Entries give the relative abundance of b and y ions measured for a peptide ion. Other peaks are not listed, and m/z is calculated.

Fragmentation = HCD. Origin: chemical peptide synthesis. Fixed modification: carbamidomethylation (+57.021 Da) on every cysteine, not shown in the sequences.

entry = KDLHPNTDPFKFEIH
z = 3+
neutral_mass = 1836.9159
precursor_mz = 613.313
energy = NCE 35
m/z (Th)	Height	assignment
156.08	100	y1
244.13	6	b2
269.16	25	y2
337.19	3	y5++
353.19	3	b6++
357.21	5	b3
398.20	7	y3
403.71	2	b7++
410.72	4	y6++
459.25	39	y7++
461.22	11	b8++
494.27	49	b4
509.75	2	b9++
516.76	1	y8++
545.27	19	y4
567.28	1	y9++
583.29	1	b10++
591.32	2	b5
624.31	2	y10++
647.33	1	b11++
672.83	14	y11++
673.37	23	y5
705.37	1	b6
720.87	1	b12++
741.36	3	y12++
785.39	3	b13++
797.90	1	y13++
806.42	1	b7
820.44	8	y6
841.93	1	b14++
855.42	2	y14++
917.49	14	y7
921.44	18	b8
1018.50	1	b9
1032.51	2	y8
1133.56	1	y9
1165.56	3	b10
1247.61	1	y10
1344.66	2	y11
$$$$

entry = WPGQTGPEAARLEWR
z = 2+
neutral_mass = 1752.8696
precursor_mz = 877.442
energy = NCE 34
m/z (Th)	Height	assignment
175.12	40	y1
284.14	5	b2
361.20	100	y2
707.37	6	y12++
735.88	36	y13++
784.40	43	y14++
901.50	17	y7
1184.62	6	y10
1393.69	35	b13
$$$$

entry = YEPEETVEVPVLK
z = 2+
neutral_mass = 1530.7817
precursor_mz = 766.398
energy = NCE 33
m/z (Th)	Height	assignment
147.11	12	y1
260.20	25	y2
293.11	22	b2
359.27	3	y3
390.17	1	b3
392.25	1	y7++
442.78	1	y8++
456.32	100	y4
507.30	1	y9++
519.21	1	b4
555.39	20	y5
571.82	1	y10++
620.35	60	y11++
648.25	1	b5
684.43	25	y6
783.50	16	y7
848.37	1	b7
884.55	21	y8
1013.59	26	y9
1142.63	13	y10
1239.68	15	y11
1368.73	1	y12
$$$$

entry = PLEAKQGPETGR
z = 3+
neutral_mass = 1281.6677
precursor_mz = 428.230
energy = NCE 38
m/z (Th)	Height	assignment
175.12	9	y1
211.14	15	b2
232.14	9	y2
280.15	11	y5++
333.19	26	y3
340.19	9	b3
411.22	7	b4
436.73	14	y8++
462.23	13	y4
472.25	8	y9++
559.28	34	y5
616.30	100	y6
744.36	51	y7
872.46	7	y8
943.50	14	y9
$$$$

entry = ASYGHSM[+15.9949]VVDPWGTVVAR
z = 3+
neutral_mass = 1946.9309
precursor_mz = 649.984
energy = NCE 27
m/z (Th)	Height	assignment
159.08	8	b2
175.12	8	y1
345.22	10	y3
375.65	5	b7++
394.72	3	y7++
425.18	13	b8++
443.25	100	y8++
444.29	8	y4
474.72	6	b9++
500.76	12	y9++
532.23	17	b10++
545.34	16	y5
580.76	7	b11++
602.36	95	y6
603.25	7	b6
673.80	4	b12++
702.31	3	b13++
750.29	16	b7
788.44	34	y7
849.36	35	b8
885.49	69	y8
895.44	2	y16++
948.42	20	b9
1000.52	34	y9
1063.45	55	b10
1099.59	2	y10
$$$$

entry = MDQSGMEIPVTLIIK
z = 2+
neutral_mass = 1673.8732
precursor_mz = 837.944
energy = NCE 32
m/z (Th)	Height	assignment
147.11	13	y1
247.07	18	b2
260.20	15	y2
373.28	12	y3
375.13	21	b3
462.17	8	b4
486.36	9	y4
519.19	4	b5
587.41	15	y5
650.23	3	b6
686.48	2	y6
779.27	5	b7
783.53	100	y7
892.35	5	b8
896.62	25	y8
1025.66	27	y9
1156.70	12	y10
1213.72	29	y11
1300.75	29	y12
1302.61	2	b12
$$$$

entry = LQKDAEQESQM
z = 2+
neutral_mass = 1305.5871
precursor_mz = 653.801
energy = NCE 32
m/z (Th)	Height	assignment
150.06	46	y1
242.15	100	b2
278.12	37	y2
365.15	31	y3
407.21	26	b7++
471.73	28	b8++
485.27	44	b4
556.31	31	b5
685.35	46	b6
813.41	46	b7
942.45	41	b8
1029.48	31	b9
1065.45	40	y9
$$$$

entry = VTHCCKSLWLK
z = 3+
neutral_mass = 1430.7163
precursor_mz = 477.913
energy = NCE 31
m/z (Th)	Height	assignment
147.11	55	y1
201.12	28	b2
260.20	27	y2
338.18	5	b3
393.67	4	b6++
437.19	5	b7++
446.28	46	y3
467.76	3	y7++
493.73	3	b8++
498.21	5	b4
547.78	26	y8++
559.36	8	y4
586.77	12	b9++
616.31	100	y9++
643.31	10	b10++
646.39	25	y5
666.83	81	y10++
774.49	3	y6
786.34	6	b6
934.52	11	y7
1094.55	22	y8
$$$$

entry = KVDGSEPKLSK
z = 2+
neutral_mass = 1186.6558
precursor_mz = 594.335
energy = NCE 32
m/z (Th)	Height	assignment
147.11	17	y1
228.17	13	b2
234.14	38	y2
343.20	12	b3
347.23	17	y3
521.28	5	b10++
530.29	20	y10++
572.38	39	y5
616.29	27	b6
841.44	11	b8
845.47	23	y8
954.53	18	b9
960.50	100	y9
1041.56	9	b10
1059.57	56	y10
$$$$